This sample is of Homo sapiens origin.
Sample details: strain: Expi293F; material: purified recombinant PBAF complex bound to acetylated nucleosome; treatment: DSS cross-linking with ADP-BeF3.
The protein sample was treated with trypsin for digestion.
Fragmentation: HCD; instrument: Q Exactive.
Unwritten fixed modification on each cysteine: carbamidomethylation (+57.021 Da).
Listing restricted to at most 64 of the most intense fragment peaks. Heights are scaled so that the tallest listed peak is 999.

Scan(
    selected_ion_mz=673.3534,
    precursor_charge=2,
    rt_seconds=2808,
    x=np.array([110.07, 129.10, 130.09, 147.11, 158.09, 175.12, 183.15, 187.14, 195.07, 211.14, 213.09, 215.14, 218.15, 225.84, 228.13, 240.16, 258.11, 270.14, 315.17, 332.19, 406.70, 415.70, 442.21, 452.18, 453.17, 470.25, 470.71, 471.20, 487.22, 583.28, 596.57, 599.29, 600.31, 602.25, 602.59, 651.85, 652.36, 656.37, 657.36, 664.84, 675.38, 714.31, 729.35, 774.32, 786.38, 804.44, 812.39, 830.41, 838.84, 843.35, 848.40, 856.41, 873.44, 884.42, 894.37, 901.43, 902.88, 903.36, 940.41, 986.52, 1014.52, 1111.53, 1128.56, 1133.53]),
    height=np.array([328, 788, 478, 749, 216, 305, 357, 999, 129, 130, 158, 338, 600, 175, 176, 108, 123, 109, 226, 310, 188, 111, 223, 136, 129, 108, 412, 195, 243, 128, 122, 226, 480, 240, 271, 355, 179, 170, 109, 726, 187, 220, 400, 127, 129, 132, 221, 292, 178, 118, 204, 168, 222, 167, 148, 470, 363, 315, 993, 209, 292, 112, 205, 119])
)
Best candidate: [Carbamyl]-RDTALETALNAK (outside chance, 25%); none of these (favoured, 75%)
Observed mass: 1344.692 Da
Matched peaks: 129.10: y(1)-H2O, 130.09: y(1)-NH3, 147.11: y(1), 218.15: y(2), 332.19: y(3), 406.70: b(7)-H2O^2, 415.70: b(7)^2, 442.21: b(8)-H2O^2, 487.22: b(4), 583.28: b(5)-NH3, 600.31: b(5), 664.84: p-NH3^2, 729.35: b(6), 812.39: b(7)-H2O, 873.44: a(8), 884.42: b(8)-NH3, 901.43: b(8), 986.52: a(9), 1014.52: b(9), 1111.53: b(10)-NH3, 1128.56: b(10)